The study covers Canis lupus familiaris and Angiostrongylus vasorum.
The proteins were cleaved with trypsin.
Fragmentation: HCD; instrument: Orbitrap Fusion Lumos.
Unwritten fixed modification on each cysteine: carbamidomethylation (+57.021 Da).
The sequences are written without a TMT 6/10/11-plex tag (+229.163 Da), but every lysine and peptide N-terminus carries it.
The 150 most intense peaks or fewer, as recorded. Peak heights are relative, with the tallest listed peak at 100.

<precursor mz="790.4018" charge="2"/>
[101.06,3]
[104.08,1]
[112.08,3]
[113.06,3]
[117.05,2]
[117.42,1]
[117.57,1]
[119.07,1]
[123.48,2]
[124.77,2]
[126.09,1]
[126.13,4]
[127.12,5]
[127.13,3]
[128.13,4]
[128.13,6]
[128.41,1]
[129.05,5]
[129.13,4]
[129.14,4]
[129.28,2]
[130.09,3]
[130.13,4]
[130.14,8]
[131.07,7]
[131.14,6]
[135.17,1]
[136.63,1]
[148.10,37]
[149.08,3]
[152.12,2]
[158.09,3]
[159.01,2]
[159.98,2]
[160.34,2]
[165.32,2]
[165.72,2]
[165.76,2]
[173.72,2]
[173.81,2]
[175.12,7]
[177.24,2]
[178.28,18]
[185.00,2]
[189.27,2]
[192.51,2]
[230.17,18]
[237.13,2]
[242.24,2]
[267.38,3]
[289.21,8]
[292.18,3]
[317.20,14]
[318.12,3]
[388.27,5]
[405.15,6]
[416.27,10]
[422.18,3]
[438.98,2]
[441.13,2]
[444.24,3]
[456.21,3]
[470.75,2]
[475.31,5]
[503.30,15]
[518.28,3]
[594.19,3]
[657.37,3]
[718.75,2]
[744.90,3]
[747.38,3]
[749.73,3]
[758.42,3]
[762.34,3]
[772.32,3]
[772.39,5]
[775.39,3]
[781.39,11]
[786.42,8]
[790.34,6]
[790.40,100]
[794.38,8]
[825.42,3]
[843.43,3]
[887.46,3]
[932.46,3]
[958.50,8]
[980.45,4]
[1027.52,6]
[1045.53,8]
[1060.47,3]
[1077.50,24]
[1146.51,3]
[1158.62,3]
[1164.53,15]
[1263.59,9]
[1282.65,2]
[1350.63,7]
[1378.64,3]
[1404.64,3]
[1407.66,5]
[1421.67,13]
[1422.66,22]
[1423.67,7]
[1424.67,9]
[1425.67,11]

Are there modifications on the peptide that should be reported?
Negative.

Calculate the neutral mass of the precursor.
1578.789 Da, found by subtracting 1.00728 from the m/z and multiplying the difference by 2.

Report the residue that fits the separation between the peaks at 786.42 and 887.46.
Difference 101.04, in line with threonine (T) (residue mass 101.05).

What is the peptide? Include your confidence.
SVSPGETASISCR
Chance of being right: 99%

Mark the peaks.
126.13 [reporter ion]; 127.12 [reporter ion]; 127.13 [reporter ion]; 128.13 [reporter ion]; 128.13 [reporter ion]; 129.13 [reporter ion]; 129.14 [reporter ion]; 130.13 [reporter ion]; 130.14 [reporter ion]; 131.14 [reporter ion]; 158.09 [y1-NH3]; 175.12 [y1]; 230.17 [intact tag]; 289.21 [a1]; 317.20 [b1]; 318.12 [y2-NH3]; 388.27 [a2]; 405.15 [y3-NH3]; 416.27 [b2]; 422.18 [y3]; 456.21 [internal-PGETA]; 475.31 [a3]; 503.30 [b3]; 657.37 [b5]; 758.42 [a6]; 781.39 [parent-H2O^2]; 786.42 [b6]; 790.40 [parent^2]; 794.38 [y7]; 887.46 [b7]; 958.50 [b8]; 980.45 [y9]; 1027.52 [b9-H2O]; 1045.53 [b9]; 1060.47 [y10-NH3]; 1077.50 [y10]; 1146.51 [y11-H2O]; 1158.62 [b10]; 1164.53 [y11]; 1263.59 [y12]

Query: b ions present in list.
b1, b2, b3, b5, b6, b7, b8, b9 and b10.

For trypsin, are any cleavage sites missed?
Missed cleavages: none.

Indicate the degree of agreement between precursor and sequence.
Theoretical m/z = 790.4010, thus error = +1.0 ppm.

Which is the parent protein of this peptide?
Ig-like domain-containing protein (A0A8C0SMX0, Canis lupus), residues 12 to 24 (other genes whose proteins hold it: 4).